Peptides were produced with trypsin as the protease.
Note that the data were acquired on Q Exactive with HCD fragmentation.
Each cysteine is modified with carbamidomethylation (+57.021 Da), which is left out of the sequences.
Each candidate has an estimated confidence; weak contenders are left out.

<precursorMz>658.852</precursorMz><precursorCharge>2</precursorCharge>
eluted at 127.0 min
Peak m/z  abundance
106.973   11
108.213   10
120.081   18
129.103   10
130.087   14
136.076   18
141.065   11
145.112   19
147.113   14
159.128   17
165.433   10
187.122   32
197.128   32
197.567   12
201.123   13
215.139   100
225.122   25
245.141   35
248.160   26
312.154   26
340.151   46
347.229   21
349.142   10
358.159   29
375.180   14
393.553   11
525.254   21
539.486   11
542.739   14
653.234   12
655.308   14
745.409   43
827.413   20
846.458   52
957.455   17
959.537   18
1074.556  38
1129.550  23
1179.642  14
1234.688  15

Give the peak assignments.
[(215.139, "a2"), (846.458, "y8"), (340.151, "b3-H2O"), (745.409, "y7"), (1074.556, "y10"), (358.159, "b3"), (312.154, "PDV internal"), (248.160, "y2"), (225.122, "b2-H2O"), (347.229, "y3"), (959.537, "y9"), (130.087, "y1-NH3"), (147.113, "y1"), (201.123, "VT internal"), (129.103, "y1-H2O")]

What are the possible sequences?
  ELDLTSPDVVTK, 99%

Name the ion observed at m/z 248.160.
The ion at m/z 248.160 is y2, corresponding to the last 2 residues (TK), charge 1+.

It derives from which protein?
ERBB-3 BINDING PROTEIN 1 (LOC112285021, A9TMB0), residues 11 to 22 (shared; other genes: 1).

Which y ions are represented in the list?
y1, y2, y3, y7, y8, y9 and y10.

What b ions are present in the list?
b3.